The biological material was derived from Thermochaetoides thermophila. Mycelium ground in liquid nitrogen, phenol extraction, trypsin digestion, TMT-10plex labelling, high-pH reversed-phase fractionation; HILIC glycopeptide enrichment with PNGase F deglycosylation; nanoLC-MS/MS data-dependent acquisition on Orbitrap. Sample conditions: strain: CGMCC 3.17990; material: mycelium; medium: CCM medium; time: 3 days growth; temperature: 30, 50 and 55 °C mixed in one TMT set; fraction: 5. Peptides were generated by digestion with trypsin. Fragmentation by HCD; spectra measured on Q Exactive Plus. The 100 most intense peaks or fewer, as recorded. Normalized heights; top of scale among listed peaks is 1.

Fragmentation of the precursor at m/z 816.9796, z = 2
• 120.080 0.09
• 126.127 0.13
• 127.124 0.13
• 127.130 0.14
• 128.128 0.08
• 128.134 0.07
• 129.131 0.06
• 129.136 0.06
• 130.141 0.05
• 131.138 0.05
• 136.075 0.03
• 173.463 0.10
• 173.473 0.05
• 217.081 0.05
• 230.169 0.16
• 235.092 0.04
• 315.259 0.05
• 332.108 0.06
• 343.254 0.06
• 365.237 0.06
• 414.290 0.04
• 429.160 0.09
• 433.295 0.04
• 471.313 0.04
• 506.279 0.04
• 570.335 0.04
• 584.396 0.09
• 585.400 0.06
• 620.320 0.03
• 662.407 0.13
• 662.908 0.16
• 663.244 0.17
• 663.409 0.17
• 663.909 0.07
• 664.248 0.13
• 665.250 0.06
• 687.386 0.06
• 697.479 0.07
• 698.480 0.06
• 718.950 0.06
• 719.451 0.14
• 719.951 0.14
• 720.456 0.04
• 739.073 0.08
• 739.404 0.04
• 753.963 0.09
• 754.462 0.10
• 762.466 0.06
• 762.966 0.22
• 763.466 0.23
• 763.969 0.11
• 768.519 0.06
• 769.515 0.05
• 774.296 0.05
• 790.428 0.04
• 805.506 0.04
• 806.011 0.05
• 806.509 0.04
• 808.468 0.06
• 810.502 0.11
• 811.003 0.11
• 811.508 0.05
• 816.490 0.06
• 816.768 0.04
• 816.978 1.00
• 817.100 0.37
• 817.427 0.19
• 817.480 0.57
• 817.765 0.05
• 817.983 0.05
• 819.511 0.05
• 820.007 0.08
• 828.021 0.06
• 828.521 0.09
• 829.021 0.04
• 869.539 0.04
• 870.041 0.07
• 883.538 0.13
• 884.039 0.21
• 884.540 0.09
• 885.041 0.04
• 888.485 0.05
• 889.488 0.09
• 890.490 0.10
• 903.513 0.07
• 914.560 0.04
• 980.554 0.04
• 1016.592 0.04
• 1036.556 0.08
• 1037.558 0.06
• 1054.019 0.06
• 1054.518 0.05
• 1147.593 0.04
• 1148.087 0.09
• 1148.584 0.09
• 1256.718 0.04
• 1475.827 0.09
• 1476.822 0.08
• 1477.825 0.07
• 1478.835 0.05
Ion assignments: y8 914.560, y11 +ENV 1256.718, b2 +[+229.1629]-FE 506.279, b3 +N 620.320, b5 +VA 790.428, b6 +L 903.513, b7 +L 1016.592, precursor-NH3++ 808.468, precursor++ 816.978, imm. F 120.080, cleaved tag 230.169, tag reporter 126.127, tag reporter 127.124, tag reporter 127.130, tag reporter 128.128, tag reporter 128.134, tag reporter 129.131, tag reporter 129.136, tag reporter 130.141, tag reporter 131.138, precursor++ isotope 817.480, precursor++ 2nd isotope 817.983
Proposed peptide: [+229.1629]-FENVALLLESLR
Est. probability: 0.90
Modifications: a TMT 6/10/11-plex tag on the N-terminus
Molecular formula: C72[13C]4H126N17[15N]O21
Calculated mass: 1631.9449 Da
Error: -0.2 ppm
Protein match: Uncharacterized protein (CTHT_0066800, G0SGL9)
Protein's organism: Chaetomium thermophilum
Observed mass: 1631.945 Da
Order taken from the database: L8-R12